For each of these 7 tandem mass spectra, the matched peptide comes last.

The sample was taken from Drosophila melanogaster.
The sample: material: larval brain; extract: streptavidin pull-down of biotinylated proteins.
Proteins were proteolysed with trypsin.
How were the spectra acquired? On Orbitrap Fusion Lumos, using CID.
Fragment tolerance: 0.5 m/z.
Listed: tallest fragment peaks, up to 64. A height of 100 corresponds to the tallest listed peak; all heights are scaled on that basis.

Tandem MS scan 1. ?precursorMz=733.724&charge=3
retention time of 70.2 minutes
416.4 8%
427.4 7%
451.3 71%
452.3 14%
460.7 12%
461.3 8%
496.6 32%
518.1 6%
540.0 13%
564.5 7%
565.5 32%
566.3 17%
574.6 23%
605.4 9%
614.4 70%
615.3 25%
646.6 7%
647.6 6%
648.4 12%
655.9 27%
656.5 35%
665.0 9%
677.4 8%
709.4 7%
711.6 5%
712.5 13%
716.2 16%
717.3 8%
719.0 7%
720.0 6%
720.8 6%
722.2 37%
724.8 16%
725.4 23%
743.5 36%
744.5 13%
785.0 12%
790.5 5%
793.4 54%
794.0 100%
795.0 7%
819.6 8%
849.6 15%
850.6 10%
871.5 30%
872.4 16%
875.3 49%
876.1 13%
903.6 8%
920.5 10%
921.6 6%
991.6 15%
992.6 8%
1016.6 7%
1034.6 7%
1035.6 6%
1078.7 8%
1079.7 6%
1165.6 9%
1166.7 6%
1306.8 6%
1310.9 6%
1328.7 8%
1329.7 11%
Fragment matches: {"y1 +K[+304.2071]": 451.3, "y2 +Y": 614.4, "y3 +E": 743.5, "y4 +Q": 871.5, "y5 +Y": 1034.6, "b5": 849.6, "b6 +A": 920.5, "b7 +A": 991.6, "b7++": 496.6, "b8 +S": 1078.7, "b8++": 540.0, "b9 +S": 1165.6, "b10 +Y": 1328.7, "b10++": 665.0, "b12++ +QE": 793.4, "b13++ +Y": 875.3, "y5-H2O": 1016.6, "b6-NH3": 903.6, "b9-H2O++": 574.6, "b10-H2O++": 655.9, "y10++ or y3-H2O": 725.4, "y1 13C": 452.3, "y2 13C": 615.3, "y3 13C": 744.5, "b5 13C": 850.6, "y4 13C": 872.4, "b6 13C": 921.6, "b7 13C": 992.6, "y5 13C": 1035.6, "b8 13C": 1079.7, "b9 13C": 1166.7}
Interpretation: [+304.2071]-NFPSVAASSYQEYK[+304.2071] (99%)
Bonds covered: 9 of 13
Residues the ladder does not order: N1-V5

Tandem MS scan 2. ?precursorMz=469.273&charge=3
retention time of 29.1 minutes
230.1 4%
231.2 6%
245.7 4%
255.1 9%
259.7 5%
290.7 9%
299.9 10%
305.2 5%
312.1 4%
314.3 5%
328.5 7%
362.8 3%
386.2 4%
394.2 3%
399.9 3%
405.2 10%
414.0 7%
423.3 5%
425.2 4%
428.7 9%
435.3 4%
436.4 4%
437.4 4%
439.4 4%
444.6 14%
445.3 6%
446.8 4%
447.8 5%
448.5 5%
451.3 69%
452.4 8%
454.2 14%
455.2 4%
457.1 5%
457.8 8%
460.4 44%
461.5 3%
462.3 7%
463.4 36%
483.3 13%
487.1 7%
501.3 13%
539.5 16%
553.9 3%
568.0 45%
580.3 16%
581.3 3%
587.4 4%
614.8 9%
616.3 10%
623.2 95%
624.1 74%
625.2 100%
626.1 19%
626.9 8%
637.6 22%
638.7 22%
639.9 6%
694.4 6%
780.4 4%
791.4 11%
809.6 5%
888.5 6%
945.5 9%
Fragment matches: {"y4": 386.2, "y5 +P": 483.3, "y6 +P": 580.3, "y6++": 290.7, "y8 +GG": 694.4, "y9 +P": 791.4, "y10 +P": 888.5, "y10++": 444.6, "y11 +G": 945.5, "b1++ +[+304.2071]-R": 231.2, "b7++": 462.3, "b9++ +PG": 539.5, "b10++ +G": 568.0, "b11++ +P": 616.3, "y2-NH3": 255.1, "b2-NH3": 501.3, "a3": 587.4, "b6-NH3++ or b6-H2O++": 405.2, "precursor-H2O+++": 463.4, "y6 13C": 581.3}
Interpretation: [+304.2071]-RGPPGGPPGGPR (99%)
Bonds covered: 10 of 11
Protein: Y-box protein (yps, O46173)
Protein positions: 204-215
Residues the ladder does not order: none

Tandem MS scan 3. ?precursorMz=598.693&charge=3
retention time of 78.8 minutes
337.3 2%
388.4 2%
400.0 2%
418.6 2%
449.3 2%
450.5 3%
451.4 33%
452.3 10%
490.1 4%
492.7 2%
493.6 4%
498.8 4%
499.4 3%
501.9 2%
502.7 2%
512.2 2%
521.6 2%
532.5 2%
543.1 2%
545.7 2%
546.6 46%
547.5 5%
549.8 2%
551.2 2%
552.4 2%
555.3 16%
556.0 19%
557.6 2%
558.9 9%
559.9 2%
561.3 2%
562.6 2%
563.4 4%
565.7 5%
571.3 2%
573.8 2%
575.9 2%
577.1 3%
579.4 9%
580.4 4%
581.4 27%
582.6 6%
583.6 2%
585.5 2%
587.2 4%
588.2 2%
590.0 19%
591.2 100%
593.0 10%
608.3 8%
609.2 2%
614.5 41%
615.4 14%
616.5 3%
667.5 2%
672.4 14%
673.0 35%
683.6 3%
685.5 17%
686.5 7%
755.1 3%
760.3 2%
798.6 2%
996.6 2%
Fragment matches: {"y1 +K[+304.2071]": 451.4, "y2 +Y": 614.5, "y3 +A": 685.5, "y5++ +TI": 450.5, "b6": 996.6, "b7++ +I": 555.3, "b8++ +A": 591.2, "b9++ +Y": 672.4, "b7-H2O++": 546.6, "precursor-H2O+++": 593.0, "y1 13C": 452.3, "y2 13C": 615.4, "y3 13C": 686.5}
Interpretation: [+304.2071]-ILNSYTIAYK[+304.2071] (99%)
Bonds covered: 5 of 9
Residues the ladder does not order: I1-Y5

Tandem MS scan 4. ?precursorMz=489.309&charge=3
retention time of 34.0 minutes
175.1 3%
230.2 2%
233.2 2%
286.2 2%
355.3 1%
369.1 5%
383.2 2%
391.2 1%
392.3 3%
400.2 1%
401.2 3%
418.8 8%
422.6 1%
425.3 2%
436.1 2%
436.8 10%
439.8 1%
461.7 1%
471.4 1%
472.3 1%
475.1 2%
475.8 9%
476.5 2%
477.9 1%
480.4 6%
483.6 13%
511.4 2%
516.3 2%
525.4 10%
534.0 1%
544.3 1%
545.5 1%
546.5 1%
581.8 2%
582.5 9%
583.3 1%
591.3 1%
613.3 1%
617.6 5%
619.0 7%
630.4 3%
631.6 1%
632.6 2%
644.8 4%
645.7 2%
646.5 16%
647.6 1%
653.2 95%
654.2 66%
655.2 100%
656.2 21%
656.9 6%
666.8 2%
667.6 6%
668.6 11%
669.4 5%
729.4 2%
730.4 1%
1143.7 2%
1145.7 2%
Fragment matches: {"y1 +R": 175.1, "y5": 630.4, "y6 +V": 729.4, "b2++ +[+304.2071]-K[+304.2071]V": 418.8, "b3++ +N": 475.8, "b4++ +V": 525.4, "b5++ +N": 582.5, "b6++ +Q": 646.5, "precursor-H2O+++": 483.6, "y5 13C": 631.6, "y6 13C": 730.4}
Interpretation: [+304.2071]-K[+304.2071]VNVNQR (90%)
Bonds covered: 6 of 6
Residues the ladder does not order: none

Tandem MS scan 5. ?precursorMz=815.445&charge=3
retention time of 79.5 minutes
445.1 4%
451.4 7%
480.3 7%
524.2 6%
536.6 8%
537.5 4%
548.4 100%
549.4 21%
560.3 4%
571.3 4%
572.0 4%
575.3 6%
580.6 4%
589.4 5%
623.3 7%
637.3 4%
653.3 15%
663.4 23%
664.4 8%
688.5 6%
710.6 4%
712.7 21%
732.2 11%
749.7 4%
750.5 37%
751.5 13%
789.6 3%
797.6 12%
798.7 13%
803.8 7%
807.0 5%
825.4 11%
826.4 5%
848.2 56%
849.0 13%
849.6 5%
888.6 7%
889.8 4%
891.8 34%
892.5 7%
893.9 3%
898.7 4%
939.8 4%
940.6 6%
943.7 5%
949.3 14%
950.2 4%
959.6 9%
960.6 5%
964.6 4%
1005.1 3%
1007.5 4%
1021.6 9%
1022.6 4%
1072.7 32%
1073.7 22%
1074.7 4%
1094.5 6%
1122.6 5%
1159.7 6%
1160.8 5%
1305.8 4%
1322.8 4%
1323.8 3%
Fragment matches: {"y1 +K[+304.2071]": 451.4, "y2 +P": 548.4, "y3 +D": 663.4, "y4 +S": 750.5, "y5 +V": 849.6, "y6 +D": 964.6, "y7 +G": 1021.6, "y8 +T": 1122.6, "b4": 589.4, "b5 +V": 688.5, "b7 +EA": 888.6, "b8 +A": 959.6, "b9 +I": 1072.7, "b10 +S": 1159.7, "b11 +Y": 1322.8, "b12++ +T": 712.7, "b14++ +GD": 798.7, "b15++ +V": 848.2, "b16++ +S": 891.8, "b17++ +D": 949.3, "b13-H2O++": 732.2, "y2 13C": 549.4, "y3 13C": 664.4, "y4 13C": 751.5, "b7 13C": 889.8, "b8 13C": 960.6, "y7 13C": 1022.6, "b9 13C": 1073.7, "b10 13C": 1160.8, "b11 13C": 1323.8}
Interpretation: [+304.2071]-AGGVVEAAISYTGDVSDPK[+304.2071] (99%)
Bonds covered: 14 of 18
Residues the ladder does not order: A1-V4, E6-A7

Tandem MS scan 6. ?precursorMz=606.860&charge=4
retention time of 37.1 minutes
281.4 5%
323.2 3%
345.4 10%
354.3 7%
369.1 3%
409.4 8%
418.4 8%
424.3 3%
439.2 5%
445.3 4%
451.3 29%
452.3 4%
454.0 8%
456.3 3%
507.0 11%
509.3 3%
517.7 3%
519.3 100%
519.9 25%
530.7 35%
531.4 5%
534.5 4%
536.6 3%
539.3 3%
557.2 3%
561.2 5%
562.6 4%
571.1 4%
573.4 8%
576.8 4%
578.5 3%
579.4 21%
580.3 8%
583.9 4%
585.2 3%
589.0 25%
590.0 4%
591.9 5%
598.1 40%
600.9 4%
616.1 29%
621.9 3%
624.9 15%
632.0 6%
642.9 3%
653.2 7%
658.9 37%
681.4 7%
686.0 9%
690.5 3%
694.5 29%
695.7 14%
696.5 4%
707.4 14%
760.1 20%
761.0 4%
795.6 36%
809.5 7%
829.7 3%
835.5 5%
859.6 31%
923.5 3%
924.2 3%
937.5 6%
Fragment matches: {"y1 +K[+304.2071]": 451.3, "y2 +Q": 579.4, "y3 +Q": 707.4, "y4 +Q": 835.5, "y4++": 418.4, "y9++": 694.5, "b3 +[+304.2071]-TGA": 534.5, "b5++ +AK[+304.2071]": 519.3, "b7++ +PQ": 632.0, "b9++ +QQ": 760.1, "b10++ +A": 795.6, "b11++ +Q": 859.6, "y1 13C": 452.3, "y2 13C": 580.3}
Interpretation: [+304.2071]-TGAAK[+304.2071]PQQQAQQQK[+304.2071] (99%)
Bonds covered: 8 of 13
Protein: Elongation factor 1-gamma (eEF1gamma, Q9NJH0)
Protein positions: 224-237
Residues the ladder does not order: T1-A3, A4-K5, P6-Q7

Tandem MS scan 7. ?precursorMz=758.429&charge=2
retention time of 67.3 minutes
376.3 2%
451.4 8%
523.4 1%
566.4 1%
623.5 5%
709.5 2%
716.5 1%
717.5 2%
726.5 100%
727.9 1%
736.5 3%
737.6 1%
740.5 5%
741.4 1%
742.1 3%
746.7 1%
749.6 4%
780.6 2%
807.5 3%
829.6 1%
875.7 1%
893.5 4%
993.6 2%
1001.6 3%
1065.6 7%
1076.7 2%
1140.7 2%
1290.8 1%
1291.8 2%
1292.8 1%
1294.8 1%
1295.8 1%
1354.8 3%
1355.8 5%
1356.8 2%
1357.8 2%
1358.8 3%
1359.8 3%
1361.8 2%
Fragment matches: {"y1 +K[+304.2071]": 451.4, "y2 +D": 566.4, "y3 +G": 623.5, "y4 +L": 736.5, "y5 +A": 807.5, "y6 +W": 993.6, "b1 +[+304.2071]-A": 376.3, "b2 +M[+15.9949]": 523.4, "b4 +WA": 780.6, "b5 +L": 893.5, "b7 +GD": 1065.6, "precursor-H2O++": 749.6, "y4 13C": 737.6}
Interpretation: [+304.2071]-AM[+15.9949]WALGDK[+304.2071] (99%)
Bonds covered: 7 of 7
Residues the ladder does not order: none